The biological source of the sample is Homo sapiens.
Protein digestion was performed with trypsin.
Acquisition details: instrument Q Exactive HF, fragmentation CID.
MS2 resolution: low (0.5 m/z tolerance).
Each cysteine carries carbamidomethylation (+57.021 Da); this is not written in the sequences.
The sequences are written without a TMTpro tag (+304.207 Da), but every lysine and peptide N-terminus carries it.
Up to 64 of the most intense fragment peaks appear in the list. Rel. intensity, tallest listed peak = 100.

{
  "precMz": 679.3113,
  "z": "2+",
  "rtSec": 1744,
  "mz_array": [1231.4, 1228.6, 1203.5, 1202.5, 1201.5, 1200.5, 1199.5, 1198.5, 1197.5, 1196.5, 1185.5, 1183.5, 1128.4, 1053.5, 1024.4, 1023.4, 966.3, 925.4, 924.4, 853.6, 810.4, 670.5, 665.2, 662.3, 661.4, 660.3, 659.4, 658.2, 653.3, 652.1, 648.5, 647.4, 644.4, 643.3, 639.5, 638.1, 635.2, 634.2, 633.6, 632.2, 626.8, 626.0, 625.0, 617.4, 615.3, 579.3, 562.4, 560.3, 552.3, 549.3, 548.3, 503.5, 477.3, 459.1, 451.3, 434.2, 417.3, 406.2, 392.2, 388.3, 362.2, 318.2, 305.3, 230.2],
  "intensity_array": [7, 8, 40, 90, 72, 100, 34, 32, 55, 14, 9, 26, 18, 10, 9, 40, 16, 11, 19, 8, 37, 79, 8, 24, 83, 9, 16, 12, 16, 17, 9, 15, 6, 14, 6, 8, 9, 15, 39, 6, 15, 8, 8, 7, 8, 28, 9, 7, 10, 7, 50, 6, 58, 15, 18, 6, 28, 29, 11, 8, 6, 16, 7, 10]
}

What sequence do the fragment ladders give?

The precursor sits at m/z 679.3113 with charge 2+, so the neutral mass is 1356.608 Da.

y ions, from the C-terminus, starting at water plus a proton (19.018):
y 434.2: +415.2 = an unresolved gap
y 548.3: +114.1 = N
y 966.3: +418.0 = an unresolved gap
Mass difference, last y ion to MH+: 391.3 = S with the terminal +304.21

From a start of one proton (1.007), the b ions read from the N-terminal end:
b1 392.2: +391.2 = S with the terminal +304.21
b2 552.3: +160.1 = C(+57.02)
b4 810.4: +258.1 = a mass that would fit E + E
b5 924.4: +114.0 = N
b6 1023.4: +99.0 = V
b7 1183.5: +160.1 = C(+57.02)
Last b ion to whole peptide (MH+, less water): 156.1 = R

Partial sequence: SC[gap 258.1]NVCR.

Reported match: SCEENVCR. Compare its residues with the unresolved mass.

Gap 258.1 -> EE (258.085)
Calculated mass 1356.609 Da; observed 1356.608 Da.

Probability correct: 0.99
Annotation: 434.2 y3 +VCR | 548.3 y4 +N | 966.3 y7 +CEE | 392.2 b1 +S | 552.3 b2 +C | 810.4 b4 +EE | 924.4 b5 +N | 1023.4 b6 +V | 1183.5 b7 +C | 318.2 y2-NH3 | 417.3 y3-NH3 | 670.5 parent-H2O^2+ | 549.3 y4 13C | 925.4 b5 13C | 1024.4 b6 13C